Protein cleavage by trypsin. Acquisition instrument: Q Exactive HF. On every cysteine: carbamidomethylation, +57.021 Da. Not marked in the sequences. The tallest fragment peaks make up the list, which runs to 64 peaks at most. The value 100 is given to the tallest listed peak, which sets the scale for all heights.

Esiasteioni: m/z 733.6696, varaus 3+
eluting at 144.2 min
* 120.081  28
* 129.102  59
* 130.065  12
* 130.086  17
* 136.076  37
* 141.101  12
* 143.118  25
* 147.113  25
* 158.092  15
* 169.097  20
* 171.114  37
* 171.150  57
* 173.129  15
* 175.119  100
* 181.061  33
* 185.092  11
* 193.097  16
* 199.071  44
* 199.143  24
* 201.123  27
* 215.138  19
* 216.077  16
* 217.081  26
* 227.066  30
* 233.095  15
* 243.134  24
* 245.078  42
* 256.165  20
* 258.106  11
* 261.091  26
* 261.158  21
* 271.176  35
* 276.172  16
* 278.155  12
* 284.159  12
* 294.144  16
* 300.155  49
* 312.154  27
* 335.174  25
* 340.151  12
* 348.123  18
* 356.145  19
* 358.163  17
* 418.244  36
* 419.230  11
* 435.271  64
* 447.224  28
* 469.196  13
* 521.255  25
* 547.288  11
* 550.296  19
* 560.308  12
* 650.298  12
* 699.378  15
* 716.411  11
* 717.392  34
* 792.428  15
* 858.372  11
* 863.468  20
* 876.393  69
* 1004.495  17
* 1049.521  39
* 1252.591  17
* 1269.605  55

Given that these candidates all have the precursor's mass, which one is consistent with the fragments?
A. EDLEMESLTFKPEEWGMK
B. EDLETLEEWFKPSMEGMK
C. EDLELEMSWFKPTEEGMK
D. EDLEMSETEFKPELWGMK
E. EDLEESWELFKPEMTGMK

Answer: A, EDLEMESLTFKPEEWGMK. Totals of matched b and y ions: 10 for A, 5 for B, 6 for C, 6 for D and 5 for E.

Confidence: firm, 99%
Matched peaks: 876.393 (y(7)), 129.102 (y(1)-H2O), 245.078 (b(2)), 227.066 (b(2)-H2O), 120.081 (imm. F), 217.081 (a(2)), 521.255 (y(4)), 147.113 (y(1)), 335.174 (y(3)), 356.145 (int. PEE), 348.123 (int. MES), 358.163 (b(3)), 1004.495 (y(8)), 130.086 (y(1)-NH3), 1252.591 (y(10)), 469.196 (b(4)-H2O), 340.151 (b(3)-H2O), 650.298 (y(5)), 278.155 (y(2)), 858.372 (y(7)-H2O)